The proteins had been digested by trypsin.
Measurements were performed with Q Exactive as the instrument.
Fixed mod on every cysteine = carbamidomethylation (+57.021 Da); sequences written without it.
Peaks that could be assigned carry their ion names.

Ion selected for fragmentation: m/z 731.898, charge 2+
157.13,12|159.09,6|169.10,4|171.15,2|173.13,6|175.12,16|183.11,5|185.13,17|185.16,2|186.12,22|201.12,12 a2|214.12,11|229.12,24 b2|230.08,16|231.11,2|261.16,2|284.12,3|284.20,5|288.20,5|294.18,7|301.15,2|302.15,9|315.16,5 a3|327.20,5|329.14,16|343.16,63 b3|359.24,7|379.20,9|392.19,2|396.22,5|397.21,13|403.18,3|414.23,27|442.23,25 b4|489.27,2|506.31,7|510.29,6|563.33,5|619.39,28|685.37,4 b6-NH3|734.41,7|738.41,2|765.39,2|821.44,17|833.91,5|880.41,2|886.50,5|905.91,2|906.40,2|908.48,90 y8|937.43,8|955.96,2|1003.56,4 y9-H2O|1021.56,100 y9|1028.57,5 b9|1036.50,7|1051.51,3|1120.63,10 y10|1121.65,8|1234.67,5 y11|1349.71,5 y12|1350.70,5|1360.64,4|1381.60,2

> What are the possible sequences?
LDNVIFRLGM[Oxidation]APT
Reliability: good, 85%

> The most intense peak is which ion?
The peak at m/z 1021.56 is assigned to y9, which represents the last 9 residues (IFRLGMAPT), charge 1+.

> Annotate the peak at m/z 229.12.
The ion b2 accounts for m/z 229.12: the first 2 residues (LD), charge 1+.